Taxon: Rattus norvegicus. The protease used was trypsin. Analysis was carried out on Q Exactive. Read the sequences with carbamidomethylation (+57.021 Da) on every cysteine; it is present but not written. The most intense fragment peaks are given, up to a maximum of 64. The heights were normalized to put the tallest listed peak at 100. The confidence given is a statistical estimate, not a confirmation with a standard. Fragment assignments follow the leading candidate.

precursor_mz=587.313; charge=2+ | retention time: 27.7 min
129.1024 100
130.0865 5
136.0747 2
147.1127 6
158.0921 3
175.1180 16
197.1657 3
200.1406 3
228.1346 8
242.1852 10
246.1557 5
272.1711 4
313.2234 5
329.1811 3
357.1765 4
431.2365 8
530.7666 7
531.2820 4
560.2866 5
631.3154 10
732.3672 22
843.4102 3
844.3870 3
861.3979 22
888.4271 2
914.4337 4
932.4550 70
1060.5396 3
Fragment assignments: {"175.1180": "y1", "431.2365": "y4", "560.2866": "y5", "631.3154": "y6", "732.3672": "y7", "861.3979": "y8", "932.4550": "y9", "1060.5396": "y10", "530.7666": "y10^2+", "242.1852": "b2", "313.2234": "b3", "158.0921": "y1-NH3", "843.4102": "y8-H2O", "844.3870": "y8-NH3", "914.4337": "y9-H2O", "200.1406": "int KA", "329.1811": "int KAE"}
Proposed sequence: IKAETAEAANR
Conf.: almost certain, 99%
PTMs: none
Monoisotopic mass: 1172.6149 Da
Cleavages seen: 8 of 10
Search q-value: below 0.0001
Organism: Rattus norvegicus
Observed mass: 1172.611 Da
Order not fixed by the main ion series: A8-N10